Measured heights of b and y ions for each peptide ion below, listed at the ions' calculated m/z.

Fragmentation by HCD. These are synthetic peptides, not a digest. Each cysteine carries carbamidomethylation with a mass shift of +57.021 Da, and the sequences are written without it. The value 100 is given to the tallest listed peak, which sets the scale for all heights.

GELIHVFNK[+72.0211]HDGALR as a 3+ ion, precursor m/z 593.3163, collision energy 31
175.119 94 y1
187.071 59 b2
288.203 37 y2
300.155 97 b3
334.677 34 y6^2
359.240 5 y3
413.239 8 b4
416.262 57 y4
434.735 4 y7^2
491.757 6 y8^2
531.289 100 y5
550.298 24 b5
555.801 8 b9^2
565.291 61 y9^2
614.825 54 y10^2
624.330 14 b10^2
649.367 15 b6
668.347 60 y6
681.844 1 b11^2
683.355 92 y11^2
710.354 12 b12^2
739.897 40 y12^2
745.873 12 b13^2
796.435 11 b7
796.439 11 y13^2
802.415 8 b14^2
868.464 3 y7
982.506 12 y8
1110.594 8 b9
1129.575 32 y9
1228.643 15 y10

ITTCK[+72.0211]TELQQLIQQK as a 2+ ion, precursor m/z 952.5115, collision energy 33
147.113 43 y1
215.139 35 b2
275.171 47 y2
403.230 76 y3
516.314 60 y4
629.398 48 y5
757.457 37 y6
885.515 30 y7
998.599 49 y8
1127.642 42 y9
1228.690 100 y10
1428.806 47 y11

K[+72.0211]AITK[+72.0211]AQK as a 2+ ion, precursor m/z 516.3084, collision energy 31
147.113 22 y1
272.160 70 b2
275.171 13 y2
324.190 1 y5^2
343.708 2 b5^2
346.208 25 y3
379.226 2 b6^2
380.732 2 y6^2
385.245 36 b3
416.250 1 y7^2
443.256 1 b7^2
486.292 10 b4
546.325 19 y4
647.372 62 y5
686.408 5 b5
757.445 3 b6
760.456 100 y6
831.493 46 y7
885.504 1 b7

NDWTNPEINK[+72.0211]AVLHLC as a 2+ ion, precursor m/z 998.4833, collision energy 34
230.077 69 b2
416.156 100 b3
517.204 17 b4
631.247 10 b5

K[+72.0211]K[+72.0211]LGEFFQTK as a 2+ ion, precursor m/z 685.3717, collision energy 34
147.113 13 y1
248.160 23 y2
376.219 18 y3
401.239 54 b2
514.324 23 b3
523.287 19 y4
571.345 2 b4
612.319 1 b9^2
670.356 19 y5
700.388 7 b5
799.398 8 y6
847.456 9 b6
856.420 59 y7
969.504 100 y8
994.524 3 b7
1169.620 24 y9

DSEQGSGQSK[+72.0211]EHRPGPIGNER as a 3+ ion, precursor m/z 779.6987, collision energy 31
175.119 41 y1
203.066 7 b2
304.162 6 y2
332.109 4 b3
418.204 1 y3
420.222 5 y8^2
460.167 1 b4
498.273 7 y9^2
538.728 1 b10^2
566.802 12 y10^2
604.221 1 b6
631.323 15 y11^2
731.381 100 y12^2
749.829 2 b13^2
774.898 28 y13^2
838.927 3 y14^2
839.437 17 y8
867.438 20 y15^2
910.954 14 y16^2
931.935 2 b17^2
939.464 63 y17^2
1003.494 13 y18^2
1068.015 9 y19^2
1342.551 2 b12
1498.652 1 b13

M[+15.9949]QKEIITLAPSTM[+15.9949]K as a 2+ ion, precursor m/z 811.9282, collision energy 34
147.113 23 y1
276.101 53 b2
294.148 16 y2
395.196 13 y3
404.196 8 b3
533.239 11 b4
579.281 100 y5
646.323 7 b5
650.318 47 y6
759.407 10 b6
763.402 16 y7

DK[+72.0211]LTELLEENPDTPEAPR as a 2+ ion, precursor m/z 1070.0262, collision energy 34
175.119 100 y1
272.172 24 y2
316.150 60 b2
343.209 63 y3
429.234 19 b3
659.325 12 b5
882.432 27 y8